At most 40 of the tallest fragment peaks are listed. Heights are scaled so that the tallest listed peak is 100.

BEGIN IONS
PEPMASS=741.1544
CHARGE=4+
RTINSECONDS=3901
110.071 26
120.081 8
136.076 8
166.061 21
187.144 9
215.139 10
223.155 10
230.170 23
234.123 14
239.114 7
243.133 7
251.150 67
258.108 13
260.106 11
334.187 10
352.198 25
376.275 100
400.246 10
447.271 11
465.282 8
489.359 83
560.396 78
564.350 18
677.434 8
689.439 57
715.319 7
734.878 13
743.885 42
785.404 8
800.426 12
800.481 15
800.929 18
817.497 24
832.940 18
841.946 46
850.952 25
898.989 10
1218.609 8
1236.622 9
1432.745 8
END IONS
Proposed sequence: IHTIVISVQHNEDITLEAMQEALK[+229.1629]
Conf.: very strong
Also possible: n/a
Modified residues: a TMT 6/10/11-plex tag on K24 | Monoisotopic mass: 2960.5844 Da | Explained intensity: 85% | Backbone bonds with an ion: 13 of 23 | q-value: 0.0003 | Organism: Mus musculus | Residues the ladder does not order: I1-H2, S7-D13, L16-M19
Assignments: y1 at 376.28 | y2 at 489.36 | y3 at 560.40 | y4 at 689.44 | y5 at 817.50 | b2 at 251.15 | b3 at 352.20 | b4 at 465.28 | b5 at 564.35 | b6 at 677.43 | b13^2 at 743.89 | b14^2 at 800.43 | b15^2 at 850.95 | y5-18^2 at 400.25 | b3-18 at 334.19 | b4-18 at 447.27 | b13-18^2 at 734.88 | b15-18^2 at 841.95 | a2 at 223.16 | int TI-28 at 187.14 | int TI at 215.14 | int HT at 239.11 | int LE at 243.13 | int QE at 258.11 | int MQ at 260.11 | imm. H at 110.07 | intact tag at 230.17 | b14^2 13C at 800.93

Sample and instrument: This one is from Mus musculus. Sample details: strain: C57BL/6N; sex: male and female mixed in TMT set. Proteins were digested with trypsin. Measured on Orbitrap Exploris 240 (HCD).